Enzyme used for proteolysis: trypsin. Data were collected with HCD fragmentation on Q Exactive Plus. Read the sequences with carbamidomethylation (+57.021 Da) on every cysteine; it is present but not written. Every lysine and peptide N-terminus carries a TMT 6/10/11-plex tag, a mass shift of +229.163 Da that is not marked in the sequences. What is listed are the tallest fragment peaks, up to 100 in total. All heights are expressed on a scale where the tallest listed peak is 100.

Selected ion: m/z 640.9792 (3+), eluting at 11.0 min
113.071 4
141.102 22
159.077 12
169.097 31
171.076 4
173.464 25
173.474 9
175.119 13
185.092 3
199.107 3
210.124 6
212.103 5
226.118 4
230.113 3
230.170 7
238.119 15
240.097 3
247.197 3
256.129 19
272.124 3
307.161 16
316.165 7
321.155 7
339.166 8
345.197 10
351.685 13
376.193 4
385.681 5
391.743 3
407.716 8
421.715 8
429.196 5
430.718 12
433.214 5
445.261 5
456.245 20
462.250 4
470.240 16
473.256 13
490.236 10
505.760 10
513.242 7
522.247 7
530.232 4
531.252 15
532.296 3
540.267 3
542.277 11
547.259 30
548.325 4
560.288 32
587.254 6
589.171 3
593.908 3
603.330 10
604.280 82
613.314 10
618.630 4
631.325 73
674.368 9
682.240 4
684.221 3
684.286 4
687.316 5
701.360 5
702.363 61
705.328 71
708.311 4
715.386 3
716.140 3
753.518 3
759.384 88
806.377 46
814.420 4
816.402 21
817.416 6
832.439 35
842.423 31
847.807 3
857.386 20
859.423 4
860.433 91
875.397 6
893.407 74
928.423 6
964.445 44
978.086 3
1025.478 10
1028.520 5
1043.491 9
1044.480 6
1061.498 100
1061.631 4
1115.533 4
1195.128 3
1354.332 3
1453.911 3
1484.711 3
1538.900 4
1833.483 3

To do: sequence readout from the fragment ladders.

From precursor m/z 640.9792 and charge 3+, the neutral mass comes to 1919.916 Da.

y ions: C-terminus first, starting mass water plus a proton (19.018):
y1 175.119: +156.101 = R
y ion 376.193: +201.074 = a gap that may be N + S (this step gives no order)
y ion 433.214: +57.021 = G
y ion 490.236: +57.022 = G
y ion 547.259: +57.023 = G
y ion 604.280: +57.021 = G
y ion 705.328: +101.048 = T
y ion 806.377: +101.049 = T
y ion 893.407: +87.030 = S
y ion 964.445: +71.038 = A
y ion 1061.498: +97.053 = P
Going from the last y ion to the whole peptide (MH+): 859.43 = a stretch of undetermined residues

The b-ion series, read from the N-terminus, with a start of 1.007 (one proton):
b1 345.197: +344.190 = D with the terminal +229.16
b ion 473.256: +128.059 = a gap that may be Q, or A + G (this step gives no order)
b ion 560.288: +87.032 = S
b ion 631.325: +71.037 = A
b ion 702.363: +71.038 = A
b ion 759.384: +57.021 = G
b ion 860.433: +101.049 = T
b ion 1028.520: +168.087 = a gap that may be A + P (this step gives no order)

What the steps support is D{128.059}SAAGTPASTTGGGG{201.074}R; they leave the rest open.

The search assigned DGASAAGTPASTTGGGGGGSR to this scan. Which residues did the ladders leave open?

- GA: calculated 128.059, observed 128.059
- GGS: calculated 201.075, observed 201.074
Total: 1919.914 Da calculated, 1919.916 Da from the precursor.

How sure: 0.99
Peak identities: 175.119 -> y1, 376.193 -> y4, 433.214 -> y5, 490.236 -> y6, 547.259 -> y7, 604.280 -> y8, 705.328 -> y9, 806.377 -> y10, 893.407 -> y11, 964.445 -> y12, 1061.498 -> y13, 531.252 -> y13^2+, 345.197 -> b1, 473.256 -> b3, 560.288 -> b4, 631.325 -> b5, 702.363 -> b6, 759.384 -> b7, 860.433 -> b8, 1028.520 -> b10, 530.232 -> y7-NH3, 587.254 -> y8-NH3, 687.316 -> y9-H2O, 875.397 -> y11-H2O, 1043.491 -> y13-H2O, 1044.480 -> y13-NH3, 522.247 -> y13-H2O^2+, 542.277 -> b4-H2O, 613.314 -> b5-H2O, 842.423 -> b8-H2O, 445.261 -> a3, 532.296 -> a4, 603.330 -> a5, 674.368 -> a6, 832.439 -> a8, 141.102 -> int(PA-CO), 159.077 -> int(AS), 169.097 -> int(PA), 199.107 -> int(TP), 212.103 -> int(ASA-H2O), 230.113 -> int(ASA), 238.119 -> int(GTP-H2O), 256.129 -> int(GTP), 230.170 -> cleaved tag